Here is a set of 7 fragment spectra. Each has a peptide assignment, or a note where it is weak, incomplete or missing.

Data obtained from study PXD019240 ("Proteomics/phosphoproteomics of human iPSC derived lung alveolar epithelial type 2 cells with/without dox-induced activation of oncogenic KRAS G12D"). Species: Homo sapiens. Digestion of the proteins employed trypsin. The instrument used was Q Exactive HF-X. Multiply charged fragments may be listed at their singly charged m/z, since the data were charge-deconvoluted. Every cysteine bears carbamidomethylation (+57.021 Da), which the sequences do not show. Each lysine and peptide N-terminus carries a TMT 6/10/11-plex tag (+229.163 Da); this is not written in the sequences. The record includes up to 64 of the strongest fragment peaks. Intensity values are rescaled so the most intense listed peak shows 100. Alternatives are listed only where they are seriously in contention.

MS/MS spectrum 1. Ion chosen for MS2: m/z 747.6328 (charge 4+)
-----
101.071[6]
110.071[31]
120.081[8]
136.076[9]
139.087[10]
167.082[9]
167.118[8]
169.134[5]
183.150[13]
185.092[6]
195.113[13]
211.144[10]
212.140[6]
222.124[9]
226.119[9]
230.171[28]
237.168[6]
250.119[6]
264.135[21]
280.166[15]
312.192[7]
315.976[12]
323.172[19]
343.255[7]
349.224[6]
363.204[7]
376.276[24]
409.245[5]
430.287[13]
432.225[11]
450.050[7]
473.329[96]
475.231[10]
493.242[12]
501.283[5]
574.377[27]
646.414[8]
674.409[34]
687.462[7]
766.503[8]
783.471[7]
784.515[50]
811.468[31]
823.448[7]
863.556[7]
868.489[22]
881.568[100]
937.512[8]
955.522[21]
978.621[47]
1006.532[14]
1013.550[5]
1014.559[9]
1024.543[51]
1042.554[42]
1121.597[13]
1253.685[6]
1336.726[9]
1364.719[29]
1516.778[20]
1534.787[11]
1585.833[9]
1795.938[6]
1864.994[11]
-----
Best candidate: LSPFHGSSPPQST(+79.97)PLS(+79.97)PPPLTPK
Probability correct: 0.75
Other contenders: LSPFHGSSPPQS(+79.97)TPLS(+79.97)PPPLTPK, probability 0.20
The fragments leave the site open.
Organism: Homo sapiens
Marked peaks for the first candidate: 376.276 [y1], 473.329 [y2], 237.168 [y2^2], 574.377 [y3], 687.462 [y4], 784.515 [y5], 881.568 [y6], 978.621 [y7], 343.255 [b1], 430.287 [b2], 674.409 [b4], 811.468 [b5], 868.489 [b6], 955.522 [b7], 1042.554 [b8], 1364.719 [b11], 766.503 [y5-H2O], 863.556 [y6-H2O], 937.512 [b7-H2O], 1024.543 [b8-H2O], 1121.597 [b9-H2O], 1534.787 [b13-H3PO4], 646.414 [a4], 783.471 [a5], 1014.559 [a8], 1336.726 [a11], 167.082 [int SP-H2O], 167.118 [int PP-CO], 183.150 [int PL-CO], 185.092 [int SP], 195.113 [int PP], 211.144 [int PL], 226.119 [int PQ], 312.192 [int PLT], 323.172 [int PPQ], 409.245 [int PPLT], 101.071 [immonium Q], 110.071 [immonium H], 120.081 [immonium F], 230.171 [whole tag]

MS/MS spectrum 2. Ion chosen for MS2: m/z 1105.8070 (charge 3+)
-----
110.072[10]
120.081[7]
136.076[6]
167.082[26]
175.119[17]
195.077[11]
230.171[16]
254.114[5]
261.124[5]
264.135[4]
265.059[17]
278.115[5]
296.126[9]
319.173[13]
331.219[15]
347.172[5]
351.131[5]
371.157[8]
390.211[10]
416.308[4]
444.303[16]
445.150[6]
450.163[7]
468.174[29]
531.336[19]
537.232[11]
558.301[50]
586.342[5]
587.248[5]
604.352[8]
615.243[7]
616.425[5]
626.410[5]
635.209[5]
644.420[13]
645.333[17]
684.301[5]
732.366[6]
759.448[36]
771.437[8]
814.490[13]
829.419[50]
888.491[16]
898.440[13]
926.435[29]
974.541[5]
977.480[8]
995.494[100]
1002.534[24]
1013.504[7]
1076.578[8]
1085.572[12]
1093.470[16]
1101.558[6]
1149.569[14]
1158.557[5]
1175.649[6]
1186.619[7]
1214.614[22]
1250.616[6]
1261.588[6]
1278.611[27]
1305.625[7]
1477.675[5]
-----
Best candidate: TISIDENM(+15.99)EPS(+79.97)PTGDFYPS(+79.97)PSSPAAGSR
Probability correct: 0.85
Other contenders: TISIDENM(+15.99)EPSPT(+79.97)GDFYPS(+79.97)PSSPAAGSR, probability 0.15
The fragments leave the site open.
Elemental formula: C132[13C]4H210N33[15N]O56P2S
Precursor error: +1.8 ppm
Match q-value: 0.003
Organism: Homo sapiens
Marked peaks for the first candidate: 175.119 [y1], 319.173 [y3], 390.211 [y4], 558.301 [y6], 645.333 [y7], 732.366 [y8], 829.419 [y9], 1093.470 [y11], 331.219 [b1], 444.303 [b2], 531.336 [b3], 644.420 [b4], 759.448 [b5], 888.491 [b6], 1002.534 [b7], 1149.569 [b8], 1278.611 [b9], 898.440 [y10-H3PO4], 995.494 [y11-H3PO4], 1158.557 [y12-H3PO4], 1305.625 [y13-H3PO4], 1477.675 [y15-H3PO4], 626.410 [b4-H2O], 1085.572 [b8-CH4SO], 1214.614 [b9-CH4SO], 1261.588 [b9-NH3], 416.308 [a2], 616.425 [a4], 974.541 [a7], 1250.616 [a9], 261.124 [int YP], 265.059 [int PS(+79.97)], 371.157 [int PTGD], 635.209 [int PS(+79.97)PTGD], 120.081 [immonium F], 136.076 [immonium Y], 230.171 [whole tag]

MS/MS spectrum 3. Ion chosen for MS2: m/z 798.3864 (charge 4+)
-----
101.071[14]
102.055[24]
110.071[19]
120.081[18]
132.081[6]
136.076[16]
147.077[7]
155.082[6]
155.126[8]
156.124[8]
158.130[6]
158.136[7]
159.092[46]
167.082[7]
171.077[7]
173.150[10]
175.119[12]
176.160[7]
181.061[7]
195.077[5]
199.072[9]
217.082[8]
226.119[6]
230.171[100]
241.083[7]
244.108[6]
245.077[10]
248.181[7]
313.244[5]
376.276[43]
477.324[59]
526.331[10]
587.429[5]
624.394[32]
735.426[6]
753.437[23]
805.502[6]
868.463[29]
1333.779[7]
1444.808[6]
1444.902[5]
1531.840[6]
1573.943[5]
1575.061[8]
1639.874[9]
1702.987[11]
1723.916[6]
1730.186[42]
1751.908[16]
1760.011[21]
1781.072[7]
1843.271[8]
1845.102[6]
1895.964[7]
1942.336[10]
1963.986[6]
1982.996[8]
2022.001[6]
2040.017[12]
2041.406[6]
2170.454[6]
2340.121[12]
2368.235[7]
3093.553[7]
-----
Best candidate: RASSKGGGGYTCQS(+79.97)GSGWDEFTK
Probability correct: 0.20
Other contenders: RASSKGGGGYTCQSGS(+79.97)GWDEFTK, probability 0.20; RASSKGGGGYT(+79.97)CQSGSGWDEFTK, probability 0.10
The fragments leave the site open.
Marked peaks for the first candidate: 376.276 [y1], 477.324 [y2], 624.394 [y3], 753.437 [y4], 868.463 [y5], 735.426 [y4-H2O], 526.331 [b3-H2O], 1751.908 [b13-NH3], 2340.121 [b19-H3PO4], 101.071 [immonium Q], 102.055 [immonium E], 120.081 [immonium F], 136.076 [immonium Y], 159.092 [immonium W], 230.171 [whole tag]

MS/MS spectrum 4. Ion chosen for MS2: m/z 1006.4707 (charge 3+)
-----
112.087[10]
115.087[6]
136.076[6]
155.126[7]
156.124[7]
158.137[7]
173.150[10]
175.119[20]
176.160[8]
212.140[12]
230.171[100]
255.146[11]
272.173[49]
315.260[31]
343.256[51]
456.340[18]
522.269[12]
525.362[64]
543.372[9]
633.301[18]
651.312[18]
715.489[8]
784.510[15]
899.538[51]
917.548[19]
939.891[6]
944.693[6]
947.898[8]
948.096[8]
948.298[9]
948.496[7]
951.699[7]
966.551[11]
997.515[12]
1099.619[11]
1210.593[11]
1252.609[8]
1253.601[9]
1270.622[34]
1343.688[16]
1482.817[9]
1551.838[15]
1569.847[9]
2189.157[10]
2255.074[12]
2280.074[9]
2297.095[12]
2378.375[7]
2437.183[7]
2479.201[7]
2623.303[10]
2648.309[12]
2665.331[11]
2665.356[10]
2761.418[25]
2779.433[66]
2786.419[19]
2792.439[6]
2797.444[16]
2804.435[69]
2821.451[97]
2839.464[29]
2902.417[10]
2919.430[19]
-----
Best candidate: IIS(+79.97)PGSSTPSSTRS(+79.97)PPPGRDESYPR
Probability correct: 0.65
Other contenders: IISPGS(+79.97)STPSSTRS(+79.97)PPPGRDESYPR, probability 0.10
The fragments leave the site open.
Marked peaks for the first candidate: 175.119 [y1], 272.173 [y2], 522.269 [y4], 651.312 [y5], 1270.622 [y11], 343.256 [b1], 456.340 [b2], 255.146 [y2-NH3], 633.301 [y5-H2O], 1252.609 [y11-H2O], 1253.601 [y11-NH3], 2297.095 [y22-H3PO4], 525.362 [b3-H3PO4], 1482.817 [b13-H3PO4], 315.260 [a1], 112.087 [immonium R-NH3], 136.076 [immonium Y], 230.171 [whole tag]

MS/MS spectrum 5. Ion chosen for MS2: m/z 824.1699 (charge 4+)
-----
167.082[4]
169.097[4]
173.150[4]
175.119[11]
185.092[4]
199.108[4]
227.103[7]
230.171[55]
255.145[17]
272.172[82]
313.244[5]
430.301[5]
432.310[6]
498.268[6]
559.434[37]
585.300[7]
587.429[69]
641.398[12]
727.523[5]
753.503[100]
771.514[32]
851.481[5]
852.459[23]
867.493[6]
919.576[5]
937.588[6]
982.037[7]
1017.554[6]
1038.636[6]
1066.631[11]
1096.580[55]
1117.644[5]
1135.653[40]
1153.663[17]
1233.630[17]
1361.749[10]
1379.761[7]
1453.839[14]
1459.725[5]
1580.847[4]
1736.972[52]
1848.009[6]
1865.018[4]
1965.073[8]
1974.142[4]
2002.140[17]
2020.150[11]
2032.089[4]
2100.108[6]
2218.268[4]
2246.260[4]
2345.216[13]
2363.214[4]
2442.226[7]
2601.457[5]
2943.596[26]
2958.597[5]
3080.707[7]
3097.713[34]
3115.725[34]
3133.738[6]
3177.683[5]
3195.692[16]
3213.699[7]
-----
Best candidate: KPS(+79.97)PSES(+79.97)PEPWKPFPAVSPEPR
Probability correct: 0.95
Other contenders: n/a
Elemental formula: C137[13C]12H230N31[15N]3O45P2
Precursor error: -1.2 ppm
Organism: Homo sapiens
Marked peaks: 175.119 [y1], 272.172 [y2], 498.268 [y4], 585.300 [y5], 852.459 [y8], 1096.580 [y10], 1453.839 [y11], 1736.972 [y13], 982.037 [y15^2], 587.429 [b1], 851.481 [b3], 2442.226 [b14], 255.145 [y2-NH3], 1848.009 [y14-H2O], 2032.089 [y16-H3PO4], 2345.216 [y19-H3PO4], 753.503 [b3-H3PO4], 937.588 [b5-H3PO4], 1017.554 [b5-H2O], 1066.631 [b6-H3PO4], 1233.630 [b7-H3PO4], 1459.725 [b9-H3PO4], 2100.108 [b12-H3PO4], 559.434 [a1], 167.082 [int PS-H2O], 169.097 [int PA], 185.092 [int PS], 199.108 [int PE-CO], 227.103 [int PE], 641.398 [int PWK], 867.493 [int PEPWK], 230.171 [whole tag]

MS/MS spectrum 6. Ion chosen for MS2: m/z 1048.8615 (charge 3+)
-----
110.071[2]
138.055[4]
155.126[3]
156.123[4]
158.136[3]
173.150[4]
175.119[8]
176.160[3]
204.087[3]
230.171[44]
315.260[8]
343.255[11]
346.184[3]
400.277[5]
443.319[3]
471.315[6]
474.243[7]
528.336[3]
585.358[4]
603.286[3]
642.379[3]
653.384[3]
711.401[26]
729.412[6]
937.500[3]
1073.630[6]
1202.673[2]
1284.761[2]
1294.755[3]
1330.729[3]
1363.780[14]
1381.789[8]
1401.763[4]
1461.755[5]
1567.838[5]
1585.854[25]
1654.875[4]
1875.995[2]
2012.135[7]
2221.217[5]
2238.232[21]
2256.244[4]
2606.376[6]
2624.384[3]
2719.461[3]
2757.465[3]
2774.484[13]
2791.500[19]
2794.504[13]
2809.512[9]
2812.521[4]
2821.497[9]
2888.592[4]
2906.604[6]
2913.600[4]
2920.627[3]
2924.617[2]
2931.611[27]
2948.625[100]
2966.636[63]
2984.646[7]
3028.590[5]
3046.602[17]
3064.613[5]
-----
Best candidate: LGAGGGS(+79.97)PEKS(+79.97)PSAQELKEQGNR
Probability correct: 0.95
Other contenders: n/a
Elemental formula: C118[13C]12H219N34[15N]3O48P2
Precursor error: +0.1 ppm
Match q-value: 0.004
Organism: Homo sapiens
Marked peaks: 175.119 [y1], 346.184 [y3], 474.243 [y4], 603.286 [y5], 1073.630 [y7], 1202.673 [y8], 1330.729 [y9], 1401.763 [y10], 1585.854 [y12], 343.255 [b1], 400.277 [b2], 471.315 [b3], 528.336 [b4], 585.358 [b5], 642.379 [b6], 1567.838 [y12-H2O], 1654.875 [y13-H3PO4], 2012.135 [y14-H3PO4], 2238.232 [y16-H3PO4], 711.401 [b7-H3PO4], 937.500 [b9-H3PO4], 1294.755 [b10-H3PO4], 1461.755 [b11-H3PO4], 315.260 [a1], 443.319 [a3], 230.171 [whole tag]

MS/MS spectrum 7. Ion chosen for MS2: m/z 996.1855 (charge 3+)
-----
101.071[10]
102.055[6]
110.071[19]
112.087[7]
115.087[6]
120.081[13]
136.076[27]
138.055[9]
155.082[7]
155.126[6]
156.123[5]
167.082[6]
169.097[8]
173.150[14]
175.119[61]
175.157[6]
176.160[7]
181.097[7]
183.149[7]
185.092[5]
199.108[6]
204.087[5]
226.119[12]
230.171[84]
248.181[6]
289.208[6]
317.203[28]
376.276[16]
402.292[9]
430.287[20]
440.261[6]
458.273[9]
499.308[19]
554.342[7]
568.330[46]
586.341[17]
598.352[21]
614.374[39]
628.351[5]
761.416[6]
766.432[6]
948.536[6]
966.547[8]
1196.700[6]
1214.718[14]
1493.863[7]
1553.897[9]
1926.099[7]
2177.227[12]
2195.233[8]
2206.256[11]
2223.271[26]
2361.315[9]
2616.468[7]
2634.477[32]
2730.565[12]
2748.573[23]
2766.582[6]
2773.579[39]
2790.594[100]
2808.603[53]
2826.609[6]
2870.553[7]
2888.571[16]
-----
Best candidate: SLS(+79.97)SPT(+79.97)VTLSAPLEGAKDSPVRR
Probability correct: 0.25
Other contenders: SLS(+79.97)S(+79.97)PTVTLSAPLEGAKDSPVRR, probability 0.20; SLSS(+79.97)PT(+79.97)VTLSAPLEGAKDSPVRR, probability 0.10; SLS(+79.97)SPTVTLS(+79.97)APLEGAKDSPVRR, probability 0.10
The fragments leave the site open.
Marked peaks for the first candidate: 175.119 [y1], 614.374 [y5], 1214.718 [y9], 1553.897 [y12], 1926.099 [y16], 317.203 [b1], 430.287 [b2], 1196.700 [y9-H2O], 499.308 [b3-H3PO4], 586.341 [b4-H3PO4], 289.208 [a1], 402.292 [a2], 440.261 [int SPVR], 102.055 [immonium E], 112.087 [immonium R-NH3], 230.171 [whole tag]